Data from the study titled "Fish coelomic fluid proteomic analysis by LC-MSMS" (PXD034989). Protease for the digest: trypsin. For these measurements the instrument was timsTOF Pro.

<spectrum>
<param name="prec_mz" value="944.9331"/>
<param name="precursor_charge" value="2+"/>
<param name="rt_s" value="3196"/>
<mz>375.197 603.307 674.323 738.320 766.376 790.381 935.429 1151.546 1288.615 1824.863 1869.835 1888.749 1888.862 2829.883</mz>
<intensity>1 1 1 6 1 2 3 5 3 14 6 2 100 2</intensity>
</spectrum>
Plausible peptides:
  [Gln->pyro-Glu]-QQM[Oxidation]TLHPYTPFDQQR, probability 60%
Observed mass: 1887.852 Da
Peak identities: {"674.323": "b6-CH4SO", "738.320": "b6", "790.381": "y6", "1151.546": "y9", "1288.615": "y10", "1888.862": "precursor"}